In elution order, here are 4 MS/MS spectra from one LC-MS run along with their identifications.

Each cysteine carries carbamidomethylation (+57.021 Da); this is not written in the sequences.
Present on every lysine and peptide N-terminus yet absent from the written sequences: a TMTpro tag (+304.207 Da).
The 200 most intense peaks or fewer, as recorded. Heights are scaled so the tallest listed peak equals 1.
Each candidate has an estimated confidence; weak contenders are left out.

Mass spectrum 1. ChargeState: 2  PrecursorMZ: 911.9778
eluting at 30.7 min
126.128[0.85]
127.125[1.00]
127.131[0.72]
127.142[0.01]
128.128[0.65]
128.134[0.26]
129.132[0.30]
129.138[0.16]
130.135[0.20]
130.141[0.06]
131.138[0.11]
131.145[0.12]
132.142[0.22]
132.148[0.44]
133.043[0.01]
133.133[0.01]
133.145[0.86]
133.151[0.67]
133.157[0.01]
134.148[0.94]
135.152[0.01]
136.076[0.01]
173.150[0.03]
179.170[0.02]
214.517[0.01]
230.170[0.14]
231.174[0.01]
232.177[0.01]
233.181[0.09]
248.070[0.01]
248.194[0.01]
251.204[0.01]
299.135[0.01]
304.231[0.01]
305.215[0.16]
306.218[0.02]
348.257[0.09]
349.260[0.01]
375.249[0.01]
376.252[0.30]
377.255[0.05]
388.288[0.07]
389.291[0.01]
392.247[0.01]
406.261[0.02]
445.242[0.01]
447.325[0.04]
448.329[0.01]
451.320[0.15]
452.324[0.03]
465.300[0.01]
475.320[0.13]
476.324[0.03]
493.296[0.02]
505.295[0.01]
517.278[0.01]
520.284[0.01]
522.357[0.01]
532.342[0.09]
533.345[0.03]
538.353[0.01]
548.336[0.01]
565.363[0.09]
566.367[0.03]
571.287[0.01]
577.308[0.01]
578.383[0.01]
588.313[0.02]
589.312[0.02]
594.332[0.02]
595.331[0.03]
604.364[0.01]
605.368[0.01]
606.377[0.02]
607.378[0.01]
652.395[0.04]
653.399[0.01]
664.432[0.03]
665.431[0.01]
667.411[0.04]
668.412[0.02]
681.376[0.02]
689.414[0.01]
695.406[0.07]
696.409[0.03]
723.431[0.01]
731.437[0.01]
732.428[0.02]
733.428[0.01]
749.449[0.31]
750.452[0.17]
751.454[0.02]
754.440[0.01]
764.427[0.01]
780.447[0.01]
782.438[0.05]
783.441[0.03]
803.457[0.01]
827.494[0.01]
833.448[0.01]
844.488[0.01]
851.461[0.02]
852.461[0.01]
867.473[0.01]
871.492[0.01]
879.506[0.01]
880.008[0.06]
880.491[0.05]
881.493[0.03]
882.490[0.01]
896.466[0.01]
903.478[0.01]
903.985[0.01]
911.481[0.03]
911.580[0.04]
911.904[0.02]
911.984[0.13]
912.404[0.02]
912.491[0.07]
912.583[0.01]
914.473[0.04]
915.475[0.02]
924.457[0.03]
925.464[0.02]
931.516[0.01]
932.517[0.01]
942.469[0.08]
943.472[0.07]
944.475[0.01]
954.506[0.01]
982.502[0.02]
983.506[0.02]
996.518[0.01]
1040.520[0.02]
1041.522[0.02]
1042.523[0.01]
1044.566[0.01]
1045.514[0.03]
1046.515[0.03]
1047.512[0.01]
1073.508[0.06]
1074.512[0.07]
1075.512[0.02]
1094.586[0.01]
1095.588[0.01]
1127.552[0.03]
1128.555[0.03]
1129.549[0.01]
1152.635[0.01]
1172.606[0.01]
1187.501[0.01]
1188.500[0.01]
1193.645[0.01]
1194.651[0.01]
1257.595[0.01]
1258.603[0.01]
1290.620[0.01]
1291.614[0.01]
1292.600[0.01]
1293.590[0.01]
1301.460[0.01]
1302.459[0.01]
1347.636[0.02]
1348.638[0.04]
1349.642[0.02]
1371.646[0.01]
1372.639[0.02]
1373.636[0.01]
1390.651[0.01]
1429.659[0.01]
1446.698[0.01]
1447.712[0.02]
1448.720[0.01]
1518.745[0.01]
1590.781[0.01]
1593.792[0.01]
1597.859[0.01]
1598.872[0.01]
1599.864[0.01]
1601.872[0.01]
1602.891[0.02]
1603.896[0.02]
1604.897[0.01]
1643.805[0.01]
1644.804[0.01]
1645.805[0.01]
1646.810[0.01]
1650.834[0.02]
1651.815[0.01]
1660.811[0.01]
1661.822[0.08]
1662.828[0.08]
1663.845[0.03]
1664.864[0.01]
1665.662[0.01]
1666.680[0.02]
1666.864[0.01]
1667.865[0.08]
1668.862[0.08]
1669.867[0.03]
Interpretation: AVGYSCMPSNK via the M+1 peak (near certain)
Protein match: Nucleoporin p54 (NUP54, Q7Z3B4)
Protein positions: 175-185
Neutral mass: 1821.941 Da (M+1 peak)
Labelled peaks: 126.128 [reporter]; 127.125 [reporter]; 127.131 [reporter]; 128.128 [reporter]; 128.134 [reporter]; 129.132 [reporter]; 129.138 [reporter]; 130.135 [reporter]; 130.141 [reporter]; 131.138 [reporter]; 131.145 [reporter]; 132.142 [reporter]; 132.148 [reporter]; 133.043 [imm(C(cam))]; 133.145 [reporter]; 133.151 [reporter]; 133.157 [reporter]; 134.148 [reporter]; 135.152 [reporter]; 136.076 [imm(Y)]; 248.070 [internal SC]; 299.135 [internal PSN]; 305.215 [tag ion]; 306.218 [tag ion isotope]; 348.257 [a1]; 349.260 [a1 isotope]; 376.252 [b1]; 377.255 [b1 isotope]; 447.325 [a2]; 448.329 [a2 isotope]; 451.320 [y1]; 452.324 [y1 isotope]; 475.320 [b2]; 476.324 [b2 isotope]; 532.342 [b3]; 533.345 [b3 isotope]; 548.336 [y2-NH3]; 565.363 [y2]; 566.367 [y2 isotope]; 652.395 [y3]; 653.399 [y3 isotope]; 667.411 [a4]; 668.412 [a4 isotope]; 695.406 [b4]; 696.409 [b4 isotope]; 731.437 [y4-H2O]; 732.428 [y4-NH3]; 733.428 [y4-NH3 isotope]; 749.449 [y4]; 750.452 [y4 isotope]; 751.454 [y4 2nd isotope]; 754.440 [a5]; 764.427 [b5-H2O]; 782.438 [b5]; 783.441 [b5 isotope]; 880.491 [y5]; 881.493 [y5 isotope]; 882.490 [y5 2nd isotope]; 911.481 [prec^2]; 911.984 [prec^2 isotope]; 912.491 [prec^2 2nd isotope]; 914.473 [a6]; 915.475 [a6 isotope]; 924.457 [b6-H2O]; 925.464 [b6-H2O isotope]; 942.469 [b6]; 943.472 [b6 isotope]; 944.475 [b6 2nd isotope]; 1040.520 [y6]; 1041.522 [y6 isotope]; 1042.523 [y6 2nd isotope]; 1045.514 [a7]; 1046.515 [a7 isotope]; 1047.512 [a7 2nd isotope]; 1073.508 [b7]; 1074.512 [b7 isotope]; 1075.512 [b7 2nd isotope]; 1127.552 [y7]; 1128.555 [y7 isotope]; 1129.549 [y7 2nd isotope]; 1257.595 [b9]; 1258.603 [b9 isotope]; 1290.620 [y8]; 1291.614 [y8 isotope]; 1347.636 [y9]; 1348.638 [y9 isotope]; 1349.642 [y9 2nd isotope]; 1371.646 [b10]; 1372.639 [b10 isotope]; 1373.636 [b10 2nd isotope]; 1446.698 [y10]; 1447.712 [y10 isotope]; 1448.720 [y10 2nd isotope]

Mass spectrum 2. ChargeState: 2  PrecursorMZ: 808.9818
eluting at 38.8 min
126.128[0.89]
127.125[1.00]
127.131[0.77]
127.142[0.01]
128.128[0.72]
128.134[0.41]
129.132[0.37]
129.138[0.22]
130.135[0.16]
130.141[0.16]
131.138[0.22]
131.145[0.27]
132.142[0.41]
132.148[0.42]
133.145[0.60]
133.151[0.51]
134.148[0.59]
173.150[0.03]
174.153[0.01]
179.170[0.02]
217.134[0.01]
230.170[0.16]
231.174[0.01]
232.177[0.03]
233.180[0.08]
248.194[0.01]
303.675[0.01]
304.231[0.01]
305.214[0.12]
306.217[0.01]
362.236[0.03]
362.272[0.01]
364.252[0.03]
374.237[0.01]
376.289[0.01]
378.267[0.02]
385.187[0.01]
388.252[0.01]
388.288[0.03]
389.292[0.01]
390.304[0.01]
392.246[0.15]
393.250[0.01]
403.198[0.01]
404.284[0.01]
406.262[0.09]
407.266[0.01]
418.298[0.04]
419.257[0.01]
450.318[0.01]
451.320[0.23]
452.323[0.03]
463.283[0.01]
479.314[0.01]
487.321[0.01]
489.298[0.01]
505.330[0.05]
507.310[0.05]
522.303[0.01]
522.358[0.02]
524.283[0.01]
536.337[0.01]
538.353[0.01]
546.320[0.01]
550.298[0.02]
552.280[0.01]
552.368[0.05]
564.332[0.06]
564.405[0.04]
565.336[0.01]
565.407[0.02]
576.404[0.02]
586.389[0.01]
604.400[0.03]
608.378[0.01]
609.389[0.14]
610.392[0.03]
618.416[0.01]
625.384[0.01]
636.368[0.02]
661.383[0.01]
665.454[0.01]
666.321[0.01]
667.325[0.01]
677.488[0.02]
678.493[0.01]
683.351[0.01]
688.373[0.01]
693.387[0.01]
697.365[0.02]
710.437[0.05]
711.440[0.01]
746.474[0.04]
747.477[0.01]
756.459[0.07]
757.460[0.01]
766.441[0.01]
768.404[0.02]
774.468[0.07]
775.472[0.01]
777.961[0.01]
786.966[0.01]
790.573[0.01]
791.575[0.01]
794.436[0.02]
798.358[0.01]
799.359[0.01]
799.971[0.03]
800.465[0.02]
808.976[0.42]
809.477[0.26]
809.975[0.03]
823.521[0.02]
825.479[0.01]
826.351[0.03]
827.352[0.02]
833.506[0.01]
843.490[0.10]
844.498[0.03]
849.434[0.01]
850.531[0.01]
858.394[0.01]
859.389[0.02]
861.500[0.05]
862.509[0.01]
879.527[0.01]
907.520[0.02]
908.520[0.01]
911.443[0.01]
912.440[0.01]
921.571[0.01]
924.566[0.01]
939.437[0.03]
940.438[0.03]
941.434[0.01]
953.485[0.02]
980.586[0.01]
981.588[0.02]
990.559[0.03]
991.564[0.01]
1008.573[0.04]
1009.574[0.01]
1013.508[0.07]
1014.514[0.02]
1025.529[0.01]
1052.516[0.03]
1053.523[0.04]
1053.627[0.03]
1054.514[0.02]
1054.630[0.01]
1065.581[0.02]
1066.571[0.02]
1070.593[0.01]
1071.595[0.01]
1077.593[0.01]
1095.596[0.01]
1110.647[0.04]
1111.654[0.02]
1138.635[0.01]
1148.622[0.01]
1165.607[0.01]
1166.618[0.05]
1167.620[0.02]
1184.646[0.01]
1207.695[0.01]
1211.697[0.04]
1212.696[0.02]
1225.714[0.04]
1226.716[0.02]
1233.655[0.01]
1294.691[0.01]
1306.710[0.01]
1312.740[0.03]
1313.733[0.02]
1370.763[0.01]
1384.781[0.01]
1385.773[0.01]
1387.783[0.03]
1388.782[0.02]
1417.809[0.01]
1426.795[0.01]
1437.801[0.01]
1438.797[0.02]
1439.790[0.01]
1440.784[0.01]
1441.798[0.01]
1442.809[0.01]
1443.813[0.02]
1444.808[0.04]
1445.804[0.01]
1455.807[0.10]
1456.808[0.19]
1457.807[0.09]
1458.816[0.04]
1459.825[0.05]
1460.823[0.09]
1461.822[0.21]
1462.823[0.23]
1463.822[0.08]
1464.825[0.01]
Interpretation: SPFGTITSAK (near certain)
Neutral mass: 1615.949 Da
Labelled peaks: 126.128 [reporter]; 127.125 [reporter]; 127.131 [reporter]; 128.128 [reporter]; 128.134 [reporter]; 129.132 [reporter]; 129.138 [reporter]; 130.135 [reporter]; 130.141 [reporter]; 131.138 [reporter]; 131.145 [reporter]; 132.142 [reporter]; 132.148 [reporter]; 133.145 [reporter]; 133.151 [reporter]; 134.148 [reporter]; 305.214 [tag ion]; 306.217 [tag ion isotope]; 364.252 [a1]; 392.246 [b1]; 393.250 [b1 isotope]; 403.198 [internal PFGT]; 451.320 [y1]; 452.323 [y1 isotope]; 489.298 [b2]; 505.330 [y2-NH3]; 522.358 [y2]; 608.378 [a3]; 609.389 [y3]; 610.392 [y3 isotope]; 636.368 [b3]; 693.387 [b4]; 710.437 [y4]; 711.440 [y4 isotope]; 766.441 [a5]; 794.436 [b5]; 799.971 [prec-H2O^2]; 800.465 [prec-H2O^2 isotope]; 808.976 [prec^2]; 809.477 [prec^2 isotope]; 809.975 [prec^2 2nd isotope]; 823.521 [y5]; 879.527 [a6]; 907.520 [b6]; 908.520 [b6 isotope]; 924.566 [y6]; 981.588 [y7]; 990.559 [b7-H2O]; 991.564 [b7-H2O isotope]; 1008.573 [b7]; 1009.574 [b7 isotope]; 1077.593 [b8-H2O]; 1095.596 [b8]; 1110.647 [y8-H2O]; 1111.654 [y8-H2O isotope]; 1148.622 [b9-H2O]; 1207.695 [y9-H2O]; 1225.714 [y9]; 1226.716 [y9 isotope]
Apparently also in the isolation window: TTGPLSFGTK (2+, m/z 808.98): 507.310 [b2]; 552.368 [y2]; 564.332 [b3]; 661.383 [b4]; 756.459 [y4]; 774.468 [b5]; 843.490 [y5]; 861.500 [b6]; 1053.627 [y7]; 1211.697 [y9]

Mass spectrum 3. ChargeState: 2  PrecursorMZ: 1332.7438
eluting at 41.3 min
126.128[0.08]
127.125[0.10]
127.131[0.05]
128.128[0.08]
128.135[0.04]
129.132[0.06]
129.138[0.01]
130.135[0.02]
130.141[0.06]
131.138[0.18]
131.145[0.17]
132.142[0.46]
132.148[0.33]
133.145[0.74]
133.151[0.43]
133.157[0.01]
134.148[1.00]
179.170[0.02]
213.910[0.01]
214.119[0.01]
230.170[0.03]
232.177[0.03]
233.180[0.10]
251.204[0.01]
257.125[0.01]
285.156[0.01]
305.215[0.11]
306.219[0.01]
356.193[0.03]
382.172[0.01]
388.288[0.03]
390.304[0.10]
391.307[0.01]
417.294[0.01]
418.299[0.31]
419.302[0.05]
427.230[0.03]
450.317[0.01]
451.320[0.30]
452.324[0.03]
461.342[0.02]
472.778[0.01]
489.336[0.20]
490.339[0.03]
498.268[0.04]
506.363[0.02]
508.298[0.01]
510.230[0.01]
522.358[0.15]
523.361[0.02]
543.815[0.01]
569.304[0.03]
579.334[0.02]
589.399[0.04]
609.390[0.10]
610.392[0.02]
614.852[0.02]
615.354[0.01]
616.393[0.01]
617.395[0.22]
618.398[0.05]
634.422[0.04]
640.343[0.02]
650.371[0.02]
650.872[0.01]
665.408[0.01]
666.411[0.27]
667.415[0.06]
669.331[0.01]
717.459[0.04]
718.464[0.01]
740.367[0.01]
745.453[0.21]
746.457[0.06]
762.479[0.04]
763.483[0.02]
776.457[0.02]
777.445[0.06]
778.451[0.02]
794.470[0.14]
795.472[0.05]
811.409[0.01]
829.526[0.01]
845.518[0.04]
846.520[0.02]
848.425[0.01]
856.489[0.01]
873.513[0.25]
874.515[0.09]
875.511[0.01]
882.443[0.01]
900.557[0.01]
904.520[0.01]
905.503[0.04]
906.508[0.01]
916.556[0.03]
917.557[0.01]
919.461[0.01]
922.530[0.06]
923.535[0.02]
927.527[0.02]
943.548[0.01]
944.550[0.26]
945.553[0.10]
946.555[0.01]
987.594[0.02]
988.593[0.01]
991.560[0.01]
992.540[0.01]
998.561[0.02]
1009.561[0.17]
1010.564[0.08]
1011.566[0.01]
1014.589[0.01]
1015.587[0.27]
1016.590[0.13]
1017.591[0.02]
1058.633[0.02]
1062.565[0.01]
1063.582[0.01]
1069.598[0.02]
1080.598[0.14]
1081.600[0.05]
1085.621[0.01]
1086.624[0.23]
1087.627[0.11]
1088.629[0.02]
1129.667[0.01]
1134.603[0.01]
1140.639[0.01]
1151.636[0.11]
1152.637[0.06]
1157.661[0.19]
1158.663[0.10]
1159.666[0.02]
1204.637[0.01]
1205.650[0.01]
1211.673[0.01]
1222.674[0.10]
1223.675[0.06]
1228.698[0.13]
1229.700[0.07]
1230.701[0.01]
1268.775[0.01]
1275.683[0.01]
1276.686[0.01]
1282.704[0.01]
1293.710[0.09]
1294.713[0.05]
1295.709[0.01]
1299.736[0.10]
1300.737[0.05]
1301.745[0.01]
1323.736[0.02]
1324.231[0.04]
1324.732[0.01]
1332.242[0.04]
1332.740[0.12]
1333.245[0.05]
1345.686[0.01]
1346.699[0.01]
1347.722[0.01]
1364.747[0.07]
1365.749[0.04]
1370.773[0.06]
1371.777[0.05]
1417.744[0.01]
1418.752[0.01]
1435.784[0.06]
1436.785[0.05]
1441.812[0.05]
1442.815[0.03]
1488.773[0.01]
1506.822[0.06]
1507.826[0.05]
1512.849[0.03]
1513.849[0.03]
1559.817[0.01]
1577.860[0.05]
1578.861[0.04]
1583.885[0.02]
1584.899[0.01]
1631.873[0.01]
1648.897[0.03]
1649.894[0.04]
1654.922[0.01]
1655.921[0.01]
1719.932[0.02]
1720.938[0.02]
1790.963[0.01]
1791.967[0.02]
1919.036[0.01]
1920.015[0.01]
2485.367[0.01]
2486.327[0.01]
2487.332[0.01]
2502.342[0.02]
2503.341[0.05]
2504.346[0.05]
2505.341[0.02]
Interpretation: LAQQQAAAAAAAAAAASQQGSAK via the M+1 peak (near certain)
Protein match: F-box-like/WD repeat-containing protein TBL1XR1 (TBL1XR1, Q9BZK7)
Protein positions: 103-125
Neutral mass: 2663.473 Da (M+1 peak)
Labelled peaks: 126.128 [reporter]; 127.125 [reporter]; 127.131 [reporter]; 128.128 [reporter]; 128.135 [reporter]; 129.132 [reporter]; 129.138 [reporter]; 130.135 [reporter]; 130.141 [reporter]; 131.138 [reporter]; 131.145 [reporter]; 132.142 [reporter]; 132.148 [reporter]; 133.145 [reporter]; 133.151 [reporter]; 133.157 [reporter]; 134.148 [reporter]; 214.119 [internal AAA]; 257.125 [internal QQ]; 285.156 [internal AAAA]; 305.215 [tag ion]; 306.219 [tag ion isotope]; 390.304 [a1]; 391.307 [a1 isotope]; 418.299 [b1]; 419.302 [b1 isotope]; 451.320 [y1]; 452.324 [y1 isotope]; 461.342 [a2]; 489.336 [b2]; 490.339 [b2 isotope]; 522.358 [y2]; 523.361 [y2 isotope]; 589.399 [a3]; 609.390 [y3]; 610.392 [y3 isotope]; 617.395 [b3]; 618.398 [b3 isotope]; 666.411 [y4]; 667.415 [y4 isotope]; 717.459 [a4]; 718.464 [a4 isotope]; 745.453 [b4]; 746.457 [b4 isotope]; 776.457 [y5-H2O]; 777.445 [y5-NH3]; 778.451 [y5-NH3 isotope]; 794.470 [y5]; 795.472 [y5 isotope]; 845.518 [a5]; 846.520 [a5 isotope]; 856.489 [b5-NH3]; 873.513 [b5]; 874.515 [b5 isotope]; 904.520 [y6-H2O]; 905.503 [y6-NH3]; 906.508 [y6-NH3 isotope]; 916.556 [a6]; 917.557 [a6 isotope]; 922.530 [y6]; 923.535 [y6 isotope]; 927.527 [b6-NH3]; 944.550 [b6]; 945.553 [b6 isotope]; 946.555 [b6 2nd isotope]; 987.594 [a7]; 988.593 [a7 isotope]; 992.540 [y7-NH3]; 998.561 [b7-NH3]; 1009.561 [y7]; 1010.564 [y7 isotope]; 1011.566 [y7 2nd isotope]; 1015.587 [b7]; 1016.590 [b7 isotope]; 1017.591 [b7 2nd isotope]; 1058.633 [a8]; 1069.598 [b8-NH3]; 1080.598 [y8]; 1081.600 [y8 isotope]; 1086.624 [b8]; 1087.627 [b8 isotope]; 1088.629 [b8 2nd isotope]; 1129.667 [a9]; 1134.603 [y9-NH3]; 1140.639 [b9-NH3]; 1151.636 [y9]; 1152.637 [y9 isotope]; 1157.661 [b9]; 1158.663 [b9 isotope]; 1159.666 [b9 2nd isotope]; 1211.673 [b10-NH3]; 1222.674 [y10]; 1223.675 [y10 isotope]; 1228.698 [b10]; 1229.700 [b10 isotope]; 1230.701 [b10 2nd isotope]; 1276.686 [y11-NH3]; 1282.704 [b11-NH3]; 1293.710 [y11]; 1294.713 [y11 isotope]; 1295.709 [y11 2nd isotope]; 1299.736 [b11]; 1300.737 [b11 isotope]; 1301.745 [b11 2nd isotope]; 1323.736 [prec-NH3^2]; 1324.231 [prec-NH3^2 isotope]; 1324.732 [prec-NH3^2 2nd isotope]; 1332.242 [prec^2]; 1332.740 [prec^2 isotope]; 1333.245 [prec^2 2nd isotope]; 1347.722 [y12-NH3]; 1364.747 [y12]; 1365.749 [y12 isotope]; 1370.773 [b12]; 1371.777 [b12 isotope]; 1418.752 [y13-NH3]; 1435.784 [y13]; 1436.785 [y13 isotope]; 1441.812 [b13]; 1442.815 [b13 isotope]; 1506.822 [y14]; 1507.826 [y14 isotope]; 1512.849 [b14]; 1513.849 [b14 isotope]; 1577.860 [y15]; 1578.861 [y15 isotope]; 1583.885 [b15]; 1584.899 [b15 isotope]; 1631.873 [y16-NH3]; 1648.897 [y16]; 1649.894 [y16 isotope]; 1654.922 [b16]; 1655.921 [b16 isotope]; 1719.932 [y17]; 1720.938 [y17 isotope]; 1790.963 [y18]; 1791.967 [y18 isotope]; 1919.036 [y19]

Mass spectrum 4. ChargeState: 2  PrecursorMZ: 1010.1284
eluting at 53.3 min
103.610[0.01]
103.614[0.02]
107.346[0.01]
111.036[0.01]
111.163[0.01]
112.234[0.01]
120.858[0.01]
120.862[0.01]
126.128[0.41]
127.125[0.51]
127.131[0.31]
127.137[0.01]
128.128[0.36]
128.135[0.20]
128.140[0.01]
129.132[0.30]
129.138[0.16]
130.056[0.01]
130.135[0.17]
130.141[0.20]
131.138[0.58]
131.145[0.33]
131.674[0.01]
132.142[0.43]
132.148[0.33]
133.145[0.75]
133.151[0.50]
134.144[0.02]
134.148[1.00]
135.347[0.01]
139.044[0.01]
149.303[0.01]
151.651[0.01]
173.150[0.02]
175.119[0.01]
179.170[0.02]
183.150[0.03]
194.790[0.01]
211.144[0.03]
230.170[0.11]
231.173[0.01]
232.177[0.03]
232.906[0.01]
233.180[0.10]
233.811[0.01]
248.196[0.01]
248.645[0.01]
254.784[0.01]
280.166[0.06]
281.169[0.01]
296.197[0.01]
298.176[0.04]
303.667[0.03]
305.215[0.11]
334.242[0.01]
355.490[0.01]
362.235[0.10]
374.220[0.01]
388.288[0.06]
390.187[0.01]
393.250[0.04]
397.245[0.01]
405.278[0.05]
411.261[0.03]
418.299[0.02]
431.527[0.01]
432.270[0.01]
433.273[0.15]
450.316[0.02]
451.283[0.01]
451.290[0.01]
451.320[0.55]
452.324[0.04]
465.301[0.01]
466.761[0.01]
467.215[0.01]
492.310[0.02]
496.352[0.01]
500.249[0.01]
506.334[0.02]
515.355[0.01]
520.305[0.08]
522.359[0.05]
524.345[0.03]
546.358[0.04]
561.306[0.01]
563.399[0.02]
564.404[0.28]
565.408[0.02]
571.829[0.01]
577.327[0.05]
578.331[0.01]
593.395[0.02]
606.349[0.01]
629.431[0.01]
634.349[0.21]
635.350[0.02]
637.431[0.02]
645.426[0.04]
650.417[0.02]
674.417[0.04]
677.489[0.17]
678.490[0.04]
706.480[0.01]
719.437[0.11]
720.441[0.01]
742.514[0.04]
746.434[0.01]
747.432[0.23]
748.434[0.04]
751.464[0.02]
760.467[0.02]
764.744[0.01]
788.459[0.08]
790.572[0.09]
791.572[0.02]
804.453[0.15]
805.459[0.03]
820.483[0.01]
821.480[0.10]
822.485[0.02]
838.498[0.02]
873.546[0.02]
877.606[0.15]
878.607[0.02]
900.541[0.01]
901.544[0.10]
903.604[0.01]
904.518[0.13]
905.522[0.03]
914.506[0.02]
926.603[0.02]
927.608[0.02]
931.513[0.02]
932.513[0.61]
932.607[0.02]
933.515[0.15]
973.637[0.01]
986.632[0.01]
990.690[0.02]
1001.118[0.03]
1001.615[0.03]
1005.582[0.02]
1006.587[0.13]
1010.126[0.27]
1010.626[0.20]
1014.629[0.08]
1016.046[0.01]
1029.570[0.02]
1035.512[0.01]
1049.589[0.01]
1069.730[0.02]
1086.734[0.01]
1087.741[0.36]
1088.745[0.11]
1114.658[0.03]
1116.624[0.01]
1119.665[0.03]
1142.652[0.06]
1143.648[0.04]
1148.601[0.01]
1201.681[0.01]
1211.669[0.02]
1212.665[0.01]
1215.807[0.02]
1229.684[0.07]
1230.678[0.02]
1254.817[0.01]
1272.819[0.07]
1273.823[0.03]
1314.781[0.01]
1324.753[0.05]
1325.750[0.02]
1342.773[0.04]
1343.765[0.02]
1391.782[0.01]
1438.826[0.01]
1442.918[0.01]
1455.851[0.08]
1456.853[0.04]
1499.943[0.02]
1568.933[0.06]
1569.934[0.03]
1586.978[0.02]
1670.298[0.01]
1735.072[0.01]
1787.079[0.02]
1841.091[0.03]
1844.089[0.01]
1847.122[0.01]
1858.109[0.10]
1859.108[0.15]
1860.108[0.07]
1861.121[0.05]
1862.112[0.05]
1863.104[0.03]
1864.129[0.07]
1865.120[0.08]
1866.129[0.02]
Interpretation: GASGGIGQPLSLLLK (near certain)
Protein match: Malate dehydrogenase, mitochondrial (MDH2, P40926)
Protein positions: 31-45
Neutral mass: 2018.242 Da
Labelled peaks: 126.128 [reporter]; 127.125 [reporter]; 127.131 [reporter]; 127.137 [reporter]; 128.128 [reporter]; 128.135 [reporter]; 128.140 [reporter]; 129.132 [reporter]; 129.138 [reporter]; 130.135 [reporter]; 130.141 [reporter]; 131.138 [reporter]; 131.145 [reporter]; 132.142 [reporter]; 132.148 [reporter]; 133.145 [reporter]; 133.151 [reporter]; 134.144 [reporter]; 134.148 [reporter]; 183.150 [internal PL-CO]; 211.144 [internal PL]; 280.166 [internal PLS-H2O]; 281.169 [internal PLS-H2O isotope]; 298.176 [internal PLS]; 305.215 [tag ion]; 334.242 [a1]; 362.235 [b1]; 405.278 [a2]; 411.261 [internal PLSL]; 433.273 [b2]; 451.320 [y1]; 452.324 [y1 isotope]; 492.310 [a3]; 520.305 [b3]; 524.345 [internal PLSLL]; 564.404 [y2]; 565.408 [y2 isotope]; 577.327 [b4]; 578.331 [b4 isotope]; 606.349 [a5]; 634.349 [b5]; 635.350 [b5 isotope]; 637.431 [internal PLSLLL]; 677.489 [y3]; 678.490 [y3 isotope]; 719.437 [a6]; 720.441 [a6 isotope]; 747.432 [b6]; 748.434 [b6 isotope]; 790.572 [y4]; 791.572 [y4 isotope]; 804.453 [b7]; 805.459 [b7 isotope]; 877.606 [y5]; 878.607 [y5 isotope]; 904.518 [a8]; 905.522 [a8 isotope]; 914.506 [b8-H2O]; 932.513 [b8]; 933.515 [b8 isotope]; 990.690 [y6]; 1001.118 [prec-H2O^2]; 1001.615 [prec-H2O^2 isotope]; 1010.126 [prec^2]; 1010.626 [prec^2 isotope]; 1029.570 [b9]; 1069.730 [y7-H2O]; 1087.741 [y7]; 1088.745 [y7 isotope]; 1114.658 [a10]; 1142.652 [b10]; 1143.648 [b10 isotope]; 1201.681 [a11]; 1211.669 [b11-H2O]; 1212.665 [b11-H2O isotope]; 1215.807 [y8]; 1229.684 [b11]; 1230.678 [b11 isotope]; 1254.817 [y9-H2O]; 1272.819 [y9]; 1273.823 [y9 isotope]; 1324.753 [b12-H2O]; 1325.750 [b12-H2O isotope]; 1342.773 [b12]; 1343.765 [b12 isotope]; 1438.826 [b13-NH3]; 1442.918 [y11]; 1455.851 [b13]; 1456.853 [b13 isotope]; 1499.943 [y12]; 1568.933 [b14]; 1569.934 [b14 isotope]; 1586.978 [y13]

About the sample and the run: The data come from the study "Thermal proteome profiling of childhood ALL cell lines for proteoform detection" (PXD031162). Sample source (organism): Homo sapiens. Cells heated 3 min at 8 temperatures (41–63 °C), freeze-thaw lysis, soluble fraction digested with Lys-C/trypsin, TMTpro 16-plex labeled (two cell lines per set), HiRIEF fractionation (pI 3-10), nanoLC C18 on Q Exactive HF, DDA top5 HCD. The sample: material: cells; health: childhood B cell precursor acute lymphoblastic leukemia; extract: soluble protein after heat treatment; fraction: 56. Digestion was done with trypsin. Spectra were recorded on Q Exactive HF using HCD fragmentation.